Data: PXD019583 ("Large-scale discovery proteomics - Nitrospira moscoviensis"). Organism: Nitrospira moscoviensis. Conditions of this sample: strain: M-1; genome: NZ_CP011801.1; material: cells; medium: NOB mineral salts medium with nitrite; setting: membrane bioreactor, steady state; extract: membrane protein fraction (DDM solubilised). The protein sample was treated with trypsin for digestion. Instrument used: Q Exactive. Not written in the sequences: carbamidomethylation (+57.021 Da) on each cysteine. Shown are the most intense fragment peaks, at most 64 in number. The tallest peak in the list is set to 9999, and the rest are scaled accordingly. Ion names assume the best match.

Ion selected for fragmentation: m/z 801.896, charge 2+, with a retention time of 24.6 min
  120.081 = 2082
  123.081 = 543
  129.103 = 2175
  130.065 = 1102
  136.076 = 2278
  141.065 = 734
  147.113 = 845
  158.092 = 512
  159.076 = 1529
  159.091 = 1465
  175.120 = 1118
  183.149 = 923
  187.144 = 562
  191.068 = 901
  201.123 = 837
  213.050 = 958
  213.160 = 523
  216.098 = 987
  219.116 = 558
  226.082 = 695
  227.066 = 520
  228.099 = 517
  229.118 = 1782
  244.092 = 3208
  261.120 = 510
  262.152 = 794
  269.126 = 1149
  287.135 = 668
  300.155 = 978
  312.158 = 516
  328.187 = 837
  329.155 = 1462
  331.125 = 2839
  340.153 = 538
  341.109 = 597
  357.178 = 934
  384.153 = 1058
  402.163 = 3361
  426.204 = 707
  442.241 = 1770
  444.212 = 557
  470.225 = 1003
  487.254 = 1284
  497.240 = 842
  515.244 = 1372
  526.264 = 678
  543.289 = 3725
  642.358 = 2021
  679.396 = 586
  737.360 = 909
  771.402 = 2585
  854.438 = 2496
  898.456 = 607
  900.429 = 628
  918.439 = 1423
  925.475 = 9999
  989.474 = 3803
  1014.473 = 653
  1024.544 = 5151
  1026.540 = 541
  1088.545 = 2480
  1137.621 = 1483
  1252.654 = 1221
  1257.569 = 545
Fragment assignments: 175.120 [y1], 329.155 [y3], 442.241 [y4], 543.289 [y5], 642.358 [y6], 771.402 [y7], 918.439 [y8], 989.474 [y9], 1088.545 [y10], 159.076 [b2], 287.135 [b3], 402.163 [b4], 515.244 [b5], 158.092 [y1-NH3], 526.264 [y5-NH3], 854.438 [y8-CH4SO], 900.429 [y8-H2O], 925.475 [y9-CH4SO], 1024.544 [y10-CH4SO], 1137.621 [y11-CH4SO], 1252.654 [y12-CH4SO], 141.065 [b2-H2O], 269.126 [b3-H2O], 384.153 [b4-H2O], 497.240 [b5-H2O], 487.254 [a5], 312.158 [int(TLD[Dehydrated])], 328.187 [int(DLV)], 331.125 [int(SQD)], 357.178 [int(QDL)], 444.212 [int(SQDL)]
Candidate peptides: {"ASQDLVAM[Oxidation]EVTLD[Dehydrated]GR": "high, 85%", "anything else": "very low, 15%"}
Modified residues: oxidation on M8 and dehydration on D13
Chemical formula: C66H111N19O25S
Intensity explained: 65%
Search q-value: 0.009
Protein: Uncharacterized protein (NITMOv2_4476, A0A0K2GIT2)
Location: 146-160
Neutral mass: 1601.777 Da
Order taken from the database: A1-S2, D13-G14